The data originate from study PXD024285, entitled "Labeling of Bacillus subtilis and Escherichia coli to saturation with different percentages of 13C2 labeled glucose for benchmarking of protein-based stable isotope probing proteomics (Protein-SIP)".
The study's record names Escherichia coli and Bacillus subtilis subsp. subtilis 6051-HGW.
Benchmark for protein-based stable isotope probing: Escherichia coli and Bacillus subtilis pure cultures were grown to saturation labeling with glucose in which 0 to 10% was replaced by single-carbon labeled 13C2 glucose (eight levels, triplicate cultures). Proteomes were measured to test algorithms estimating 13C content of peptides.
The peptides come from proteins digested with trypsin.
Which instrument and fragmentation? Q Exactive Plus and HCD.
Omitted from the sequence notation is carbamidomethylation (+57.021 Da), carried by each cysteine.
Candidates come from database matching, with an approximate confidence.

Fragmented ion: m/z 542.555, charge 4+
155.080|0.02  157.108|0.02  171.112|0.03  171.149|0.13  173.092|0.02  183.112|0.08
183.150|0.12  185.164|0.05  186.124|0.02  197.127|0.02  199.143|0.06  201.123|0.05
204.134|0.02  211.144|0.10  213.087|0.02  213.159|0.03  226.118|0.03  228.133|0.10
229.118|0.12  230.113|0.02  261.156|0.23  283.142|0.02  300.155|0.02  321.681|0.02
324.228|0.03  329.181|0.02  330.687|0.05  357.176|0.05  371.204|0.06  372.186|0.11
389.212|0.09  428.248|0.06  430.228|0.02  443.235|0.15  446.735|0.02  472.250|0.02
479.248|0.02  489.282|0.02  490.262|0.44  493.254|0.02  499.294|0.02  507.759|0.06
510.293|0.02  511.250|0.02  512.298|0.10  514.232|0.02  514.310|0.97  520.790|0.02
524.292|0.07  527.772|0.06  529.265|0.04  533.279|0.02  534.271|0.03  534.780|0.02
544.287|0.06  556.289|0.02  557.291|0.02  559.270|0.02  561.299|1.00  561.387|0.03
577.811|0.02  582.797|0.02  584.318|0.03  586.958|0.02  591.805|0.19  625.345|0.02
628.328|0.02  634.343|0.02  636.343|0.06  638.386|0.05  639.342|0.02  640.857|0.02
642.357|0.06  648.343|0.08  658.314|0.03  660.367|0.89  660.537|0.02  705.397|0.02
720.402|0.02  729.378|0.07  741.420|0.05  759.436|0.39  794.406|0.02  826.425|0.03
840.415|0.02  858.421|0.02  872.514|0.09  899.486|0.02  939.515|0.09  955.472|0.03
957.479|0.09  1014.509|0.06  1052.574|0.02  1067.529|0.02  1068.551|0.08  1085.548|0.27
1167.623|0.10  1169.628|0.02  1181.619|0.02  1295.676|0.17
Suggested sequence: GAVETAEKLDAPLIVVATQGGK 0.99
Modifications: none | Monoisotopic mass: 2166.1896 Da | Backbone bonds with an ion: 15 of 21 | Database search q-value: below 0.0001 | Source protein: Pyruvate kinase I (pykF, P0AD62) | Residues: 361-382 | Species: Escherichia coli
Identified fragments: {"204.134": "y2", "261.156": "y3", "389.212": "y4", "490.262": "y5", "561.299": "y6", "660.367": "y7", "330.687": "y7(2+)", "759.436": "y8", "872.514": "y9", "228.133": "b3", "357.176": "b4", "529.265": "b6", "899.486": "b9", "1014.509": "b10", "507.759": "b10(2+)", "1085.548": "b11", "591.805": "b12(2+)", "1295.676": "b13", "648.343": "b13(2+)", "186.124": "y2-18", "371.204": "y4-18", "372.186": "y4-17", "472.250": "y5-18", "642.357": "y7-18", "321.681": "y7-18(2+)", "741.420": "y8-18", "428.248": "y9-17(2+)", "511.250": "b6-18", "1067.529": "b11-18", "534.271": "b11-18(2+)", "582.797": "b12-18(2+)", "639.342": "b13-18(2+)", "329.181": "a4", "155.080": "int. TA-18", "171.112": "int. AV", "171.149": "int. VV-28", "173.092": "int. TA", "183.150": "int. PL-28", "185.164": "int. IV-28", "199.143": "int. VV", "201.123": "int. VE-28", "211.144": "int. PL", "213.159": "int. IV", "229.118": "int. VE", "230.113": "int. TQ", "300.155": "int. AVE", "324.228": "int. PLI", "430.228": "int. TAEK"}